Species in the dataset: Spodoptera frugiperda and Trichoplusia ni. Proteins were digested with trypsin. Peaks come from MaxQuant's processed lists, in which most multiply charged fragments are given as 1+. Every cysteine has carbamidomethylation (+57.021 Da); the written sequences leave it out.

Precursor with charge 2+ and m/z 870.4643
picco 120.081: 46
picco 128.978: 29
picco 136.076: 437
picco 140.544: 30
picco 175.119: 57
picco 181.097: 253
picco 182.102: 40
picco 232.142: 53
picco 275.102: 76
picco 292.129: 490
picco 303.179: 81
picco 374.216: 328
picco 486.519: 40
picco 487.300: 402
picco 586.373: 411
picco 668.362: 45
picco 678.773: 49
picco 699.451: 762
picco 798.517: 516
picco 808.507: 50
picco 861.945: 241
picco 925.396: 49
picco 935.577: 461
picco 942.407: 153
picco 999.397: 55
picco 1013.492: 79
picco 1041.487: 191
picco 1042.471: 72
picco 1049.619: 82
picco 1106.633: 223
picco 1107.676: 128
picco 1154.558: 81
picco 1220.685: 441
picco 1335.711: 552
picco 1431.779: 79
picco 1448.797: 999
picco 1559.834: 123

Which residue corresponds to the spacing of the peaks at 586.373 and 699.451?
It works out to 113.078, which fits leucine or isoleucine (L/I) (residue mass 113.084).

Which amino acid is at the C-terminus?
R (arginine).

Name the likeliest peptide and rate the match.
YQLDNGNHVIVLAAGR - 0.99

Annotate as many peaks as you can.
y_1 (175.119) | y_2 (232.142) | y_3 (303.179) | y_4 (374.216) | y_5 (487.300) | y_6 (586.373) | y_7 (699.451) | y_8 (798.517) | y_9 (935.577) | y_10 (1049.619) | y_11 (1106.633) | y_12 (1220.685) | y_13 (1335.711) | y_13^2+ (668.362) | y_14 (1448.797) | b_2 (292.129) | b_8 (942.407) | b_9 (1041.487) | b_10 (1154.558) | y_14-NH3 (1431.779) | y_15-NH3 (1559.834) | b_2-NH3 (275.102) | p-NH3^2+ (861.945) | Imm-Y (136.076)

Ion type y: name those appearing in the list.
y1, y2, y3, y4, y5, y6, y7, y8, y9, y10, y11, y12, y13 and y14.

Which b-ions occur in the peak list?
b2, b8, b9 and b10.

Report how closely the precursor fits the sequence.
Expected m/z 870.4630; deviation +1.5 ppm.

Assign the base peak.
At m/z 1448.797 the ion is y_14, which denotes the last 14 residues (LDNGNHVIVLAAGR), charge 1+.